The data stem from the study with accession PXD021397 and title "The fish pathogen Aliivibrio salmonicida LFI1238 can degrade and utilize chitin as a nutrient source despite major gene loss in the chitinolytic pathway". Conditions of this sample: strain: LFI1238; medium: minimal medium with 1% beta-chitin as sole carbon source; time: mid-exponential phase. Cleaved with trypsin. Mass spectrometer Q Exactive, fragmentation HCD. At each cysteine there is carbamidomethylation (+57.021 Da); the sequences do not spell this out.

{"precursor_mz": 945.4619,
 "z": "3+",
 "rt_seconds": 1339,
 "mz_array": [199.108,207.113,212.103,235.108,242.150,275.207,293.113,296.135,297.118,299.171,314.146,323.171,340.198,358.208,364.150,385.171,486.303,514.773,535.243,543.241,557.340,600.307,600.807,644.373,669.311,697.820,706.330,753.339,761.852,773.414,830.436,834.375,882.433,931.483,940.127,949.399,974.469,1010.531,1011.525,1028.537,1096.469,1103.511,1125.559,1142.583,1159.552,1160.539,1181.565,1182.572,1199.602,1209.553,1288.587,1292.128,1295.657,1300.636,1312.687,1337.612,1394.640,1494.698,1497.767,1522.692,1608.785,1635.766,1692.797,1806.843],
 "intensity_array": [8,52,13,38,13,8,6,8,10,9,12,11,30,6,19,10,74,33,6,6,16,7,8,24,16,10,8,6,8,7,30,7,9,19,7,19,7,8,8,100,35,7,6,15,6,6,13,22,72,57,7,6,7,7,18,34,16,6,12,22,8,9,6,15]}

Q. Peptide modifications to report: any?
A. No, none to report.

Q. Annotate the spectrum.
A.
275.207 → y2 +KK
486.303 → y4 +PN
557.340 → y5 +A
644.373 → y6 +S
773.414 → y7 +E
830.436 → y8 +G
931.483 → y9 +T
1028.537 → y10 +P
514.773 → y10++
1142.583 → y11 +N
1199.602 → y12 +G
600.307 → y12++
1312.687 → y13 +I
1497.767 → y15 +GQ
1300.636 → y24++
235.108 → b2 +AY
364.150 → b3 +E
834.375 → b7
949.399 → b8 +D
1096.469 → b9 +F
1209.553 → b10 +L
1337.612 → b11 +Q
669.311 → b11++
1394.640 → b12 +G
697.820 → b12++
1522.692 → b13 +Q
761.852 → b13++
1635.766 → b14 +I
1692.797 → b15 +G
1806.843 → b16 +N
1010.531 → y10-H2O
1125.559 → y11-NH3
1182.572 → y12-NH3
1295.657 → y13-NH3
1608.785 → y16-NH3
1292.128 → y24-NH3++
753.339 → b13-NH3++
207.113 → a2
1181.565 → a10
1494.698 → a13
199.108 → PT internal
212.103 → NP internal
242.150 → LQ internal
293.113 → YE internal
299.171 → LQG internal
314.146 → QGQ internal
340.198 → PNK internal
385.171 → PTGE internal
543.241 → PTGESA internal
600.807 → y12++ 13C
1011.525 → y10-H2O 13C

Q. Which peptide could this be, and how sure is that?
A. AYEAENRDFLQGQIGNPTGESAPNKK (0.99)

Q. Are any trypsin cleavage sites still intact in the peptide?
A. missed=2; after R7 and K25.

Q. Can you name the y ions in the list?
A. y2, y4, y5, y6, y7, y8, y9, y10, y11, y12, y13, y15 and y24.

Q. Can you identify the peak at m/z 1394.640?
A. At m/z 1394.640: b12, corresponding to the first 12 residues (AYEAENRDFLQG), charge 1+.